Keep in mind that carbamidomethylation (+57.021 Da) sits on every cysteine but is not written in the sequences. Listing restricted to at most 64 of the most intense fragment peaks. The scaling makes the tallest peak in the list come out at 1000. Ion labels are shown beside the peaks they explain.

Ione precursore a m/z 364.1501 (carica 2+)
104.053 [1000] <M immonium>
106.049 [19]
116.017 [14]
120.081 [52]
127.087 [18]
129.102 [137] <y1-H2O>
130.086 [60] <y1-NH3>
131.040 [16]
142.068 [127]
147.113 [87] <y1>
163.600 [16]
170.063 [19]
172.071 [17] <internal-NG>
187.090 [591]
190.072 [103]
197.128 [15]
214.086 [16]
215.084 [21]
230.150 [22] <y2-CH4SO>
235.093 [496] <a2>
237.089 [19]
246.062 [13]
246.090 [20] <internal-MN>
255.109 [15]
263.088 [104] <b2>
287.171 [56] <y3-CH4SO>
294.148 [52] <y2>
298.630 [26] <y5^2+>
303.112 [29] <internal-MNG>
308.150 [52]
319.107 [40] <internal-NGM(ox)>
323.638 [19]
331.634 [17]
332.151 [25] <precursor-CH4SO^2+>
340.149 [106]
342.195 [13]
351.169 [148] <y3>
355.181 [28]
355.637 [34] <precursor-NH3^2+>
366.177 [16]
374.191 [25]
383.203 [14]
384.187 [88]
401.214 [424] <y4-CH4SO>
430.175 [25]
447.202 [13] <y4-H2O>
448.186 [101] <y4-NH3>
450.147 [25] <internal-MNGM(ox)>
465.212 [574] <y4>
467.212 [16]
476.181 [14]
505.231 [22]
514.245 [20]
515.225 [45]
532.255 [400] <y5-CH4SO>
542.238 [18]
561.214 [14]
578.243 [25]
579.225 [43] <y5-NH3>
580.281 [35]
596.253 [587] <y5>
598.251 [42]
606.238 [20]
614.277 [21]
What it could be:
1. MMNGM(ox)K 0.99
Chemical formula: C27H50N8O9S3
Matched intensity: 72%
Species: Homo sapiens
Neutral mass: 726.286 Da

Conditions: The sample was sourced from Homo sapiens. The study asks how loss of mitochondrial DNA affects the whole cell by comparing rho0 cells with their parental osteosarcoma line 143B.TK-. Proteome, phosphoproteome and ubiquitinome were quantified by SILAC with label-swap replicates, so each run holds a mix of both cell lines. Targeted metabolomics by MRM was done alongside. Proteolytic enzyme: trypsin. For these spectra the fragmentation method was HCD.